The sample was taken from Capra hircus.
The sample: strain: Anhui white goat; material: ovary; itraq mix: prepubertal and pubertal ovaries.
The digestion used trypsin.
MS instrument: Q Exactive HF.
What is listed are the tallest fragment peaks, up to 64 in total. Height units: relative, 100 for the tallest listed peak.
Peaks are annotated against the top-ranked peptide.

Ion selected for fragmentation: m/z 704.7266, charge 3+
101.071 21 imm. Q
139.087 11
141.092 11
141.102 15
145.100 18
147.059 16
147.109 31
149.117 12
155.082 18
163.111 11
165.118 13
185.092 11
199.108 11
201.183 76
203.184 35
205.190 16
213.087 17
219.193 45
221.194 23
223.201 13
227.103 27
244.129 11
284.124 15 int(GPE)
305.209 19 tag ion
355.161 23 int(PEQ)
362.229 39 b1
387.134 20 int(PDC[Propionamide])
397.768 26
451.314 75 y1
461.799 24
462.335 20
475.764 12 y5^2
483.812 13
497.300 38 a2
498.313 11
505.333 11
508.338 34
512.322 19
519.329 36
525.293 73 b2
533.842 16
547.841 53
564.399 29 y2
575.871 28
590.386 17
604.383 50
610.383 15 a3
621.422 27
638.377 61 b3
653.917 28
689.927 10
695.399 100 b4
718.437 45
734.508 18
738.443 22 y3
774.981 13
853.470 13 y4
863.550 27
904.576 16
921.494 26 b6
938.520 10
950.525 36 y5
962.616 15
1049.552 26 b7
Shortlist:
1. [iTRAQ8plex]-GYLGPEQLPDC[Propionamide]LK[iTRAQ8plex] | 90%
Monoisotopic mass: 2111.1546 Da
Matched intensity: 40%
From protein: Malate dehydrogenase (MDH2, A0A8C2S6Z1)
Position in protein: 87-99
Taxon: Capra hircus
Measured neutral mass: 2111.158 Da
Residues whose order the peaks leave open: P5-E6